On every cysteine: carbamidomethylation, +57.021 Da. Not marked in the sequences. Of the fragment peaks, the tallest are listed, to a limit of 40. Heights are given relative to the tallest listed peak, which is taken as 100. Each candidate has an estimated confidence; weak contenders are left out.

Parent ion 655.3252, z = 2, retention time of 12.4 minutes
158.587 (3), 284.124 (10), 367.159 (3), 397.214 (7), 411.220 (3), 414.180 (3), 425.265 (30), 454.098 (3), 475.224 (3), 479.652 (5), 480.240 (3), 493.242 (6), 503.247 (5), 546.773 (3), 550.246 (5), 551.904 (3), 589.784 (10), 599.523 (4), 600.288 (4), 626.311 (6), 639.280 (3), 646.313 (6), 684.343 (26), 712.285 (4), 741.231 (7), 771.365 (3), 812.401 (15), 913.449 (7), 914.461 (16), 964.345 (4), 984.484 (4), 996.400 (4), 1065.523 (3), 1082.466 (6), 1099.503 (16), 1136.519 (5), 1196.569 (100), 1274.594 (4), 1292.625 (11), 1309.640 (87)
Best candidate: LPDATQGSDHLR
How sure: 99%
Backbone bonds with an ion: 7 of 11 | Measured neutral mass: 1308.636 Da | Stretches of unproven order: G7-D9, H10-R12
Matched peaks: 425.265 (y_3); 684.343 (y_6); 812.401 (y_7); 913.449 (y_8); 984.484 (y_9); 1099.503 (y_10); 1196.569 (y_11); 397.214 (b_4); 626.311 (b_6); 589.784 (y_11-H2O(2+)); 480.240 (b_5-H2O); 646.313 (prec-H2O(2+)); 284.124 (internal-PDA)

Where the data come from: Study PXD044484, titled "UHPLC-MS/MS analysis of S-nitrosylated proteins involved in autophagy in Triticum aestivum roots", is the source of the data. Species: Triticum aestivum. Sample conditions: strain: Kazanskaya Yubileinaya; material: root tips; extract: water-soluble proteins, in-gel trypsin digest of excised gel band. Protein digestion was performed with trypsin. The peptides were measured on timsTOF Pro 2.